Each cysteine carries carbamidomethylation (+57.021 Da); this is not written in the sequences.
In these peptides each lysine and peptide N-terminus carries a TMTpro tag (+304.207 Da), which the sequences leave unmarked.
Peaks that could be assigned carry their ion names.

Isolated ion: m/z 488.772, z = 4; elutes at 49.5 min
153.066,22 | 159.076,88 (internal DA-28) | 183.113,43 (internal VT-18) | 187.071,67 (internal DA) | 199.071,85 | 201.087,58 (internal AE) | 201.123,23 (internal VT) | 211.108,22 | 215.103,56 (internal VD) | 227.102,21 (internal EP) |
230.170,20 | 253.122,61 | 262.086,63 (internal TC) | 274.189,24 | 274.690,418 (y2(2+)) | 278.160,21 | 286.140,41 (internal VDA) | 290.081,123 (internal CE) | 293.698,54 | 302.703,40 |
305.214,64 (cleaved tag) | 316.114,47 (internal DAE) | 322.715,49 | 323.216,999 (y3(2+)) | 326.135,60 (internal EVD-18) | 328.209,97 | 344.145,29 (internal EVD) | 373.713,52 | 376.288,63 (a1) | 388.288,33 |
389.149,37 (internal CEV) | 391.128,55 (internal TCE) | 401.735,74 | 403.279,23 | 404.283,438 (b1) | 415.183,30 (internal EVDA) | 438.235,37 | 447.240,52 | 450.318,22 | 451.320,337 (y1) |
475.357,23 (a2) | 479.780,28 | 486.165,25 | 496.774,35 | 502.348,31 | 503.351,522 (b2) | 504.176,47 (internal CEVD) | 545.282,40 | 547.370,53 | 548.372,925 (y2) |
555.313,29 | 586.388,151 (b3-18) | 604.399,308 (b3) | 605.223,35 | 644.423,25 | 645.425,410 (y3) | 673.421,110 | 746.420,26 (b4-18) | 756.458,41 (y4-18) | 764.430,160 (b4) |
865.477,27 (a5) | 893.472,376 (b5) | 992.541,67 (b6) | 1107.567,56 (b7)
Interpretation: VVTCEVDAEPPK 0.99
Chemical formula: C73[13C]14H144N16[15N]4O27S
Intensity explained: 84%
Bond coverage: 10 of 11
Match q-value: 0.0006
Organism: Mus musculus
Neutral mass: 1951.059 Da
Order taken from the database: A8-E9

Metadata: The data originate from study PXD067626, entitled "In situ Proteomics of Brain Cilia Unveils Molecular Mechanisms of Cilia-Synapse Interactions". Organism(s): Mus musculus. Proximity biotinylation with an Arl13b-TurboID knock-in mouse was used to map the proteome of primary cilia in brain and compare it with kidney cilia. Streptavidin-enriched biotinylated proteins from TurboID and control tissues were quantified by multiplexed TMTpro proteomics after high-pH fractionation. The sample: extract: streptavidin-enriched biotinylated proteins; fraction: fraction 3. Proteins were digested with trypsin. Fragmentation mode: HCD.